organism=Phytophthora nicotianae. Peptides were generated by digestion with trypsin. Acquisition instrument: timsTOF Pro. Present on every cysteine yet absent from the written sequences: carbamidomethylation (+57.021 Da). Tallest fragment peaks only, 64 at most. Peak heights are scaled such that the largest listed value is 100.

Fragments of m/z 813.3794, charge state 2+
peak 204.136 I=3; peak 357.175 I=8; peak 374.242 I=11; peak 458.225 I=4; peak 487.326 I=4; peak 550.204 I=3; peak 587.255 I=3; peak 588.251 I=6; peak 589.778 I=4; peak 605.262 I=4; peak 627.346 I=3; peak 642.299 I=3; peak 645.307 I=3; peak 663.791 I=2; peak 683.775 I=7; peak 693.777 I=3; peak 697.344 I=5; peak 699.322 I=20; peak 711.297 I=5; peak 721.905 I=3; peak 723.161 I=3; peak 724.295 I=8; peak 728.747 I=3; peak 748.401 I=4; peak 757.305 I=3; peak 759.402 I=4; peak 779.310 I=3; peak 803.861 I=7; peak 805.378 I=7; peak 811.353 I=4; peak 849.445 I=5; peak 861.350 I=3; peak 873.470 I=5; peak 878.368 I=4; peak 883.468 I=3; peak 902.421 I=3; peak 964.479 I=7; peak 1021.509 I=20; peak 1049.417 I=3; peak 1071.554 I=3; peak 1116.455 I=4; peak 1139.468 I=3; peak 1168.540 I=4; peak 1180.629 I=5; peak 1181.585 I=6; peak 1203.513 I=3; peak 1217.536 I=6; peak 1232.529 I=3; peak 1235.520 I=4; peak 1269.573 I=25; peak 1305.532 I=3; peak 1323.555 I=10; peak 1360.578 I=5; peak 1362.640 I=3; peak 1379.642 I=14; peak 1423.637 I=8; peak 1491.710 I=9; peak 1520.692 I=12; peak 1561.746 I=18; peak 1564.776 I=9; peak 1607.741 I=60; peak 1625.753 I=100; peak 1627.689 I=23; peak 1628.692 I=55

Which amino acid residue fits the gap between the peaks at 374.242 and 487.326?
A gap of 113.084 fits leucine or isoleucine (L/I), residue mass 113.084.

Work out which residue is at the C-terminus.
Lysine, written K.

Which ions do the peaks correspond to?
204.136 → y2 +GK
374.242 → y4 +AV
487.326 → y5 +I
748.401 → y7 +CT
849.445 → y8 +T
964.479 → y9 +D
1021.509 → y10 +G
1168.540 → y11 +M(+15.99)
1269.573 → y12 +T
699.322 → y13^2 +Q
357.175 → b3 +DLQ
458.225 → b4 +T
605.262 → b5 +M(+15.99)
878.368 → b8 +GDT
1323.555 → b12
1379.642 → y13-18
587.255 → b5-18
1305.532 → b12-18
1625.753 → prec

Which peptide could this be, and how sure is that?
DLQTM(+15.99)GDTCTIAVGK
Confidence: very high, 99%

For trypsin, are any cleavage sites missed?
None.

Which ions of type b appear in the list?
b3, b4, b5, b8 and b12.

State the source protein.
DNA sliding clamp PCNA (AM587_10012747, A0A0W8CK68), residues 150 to 164 (shared; other genes: 1).

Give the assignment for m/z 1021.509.
That peak, m/z 1021.509, is y10: the last 10 residues (GDTCTIAVGK), charge 1+.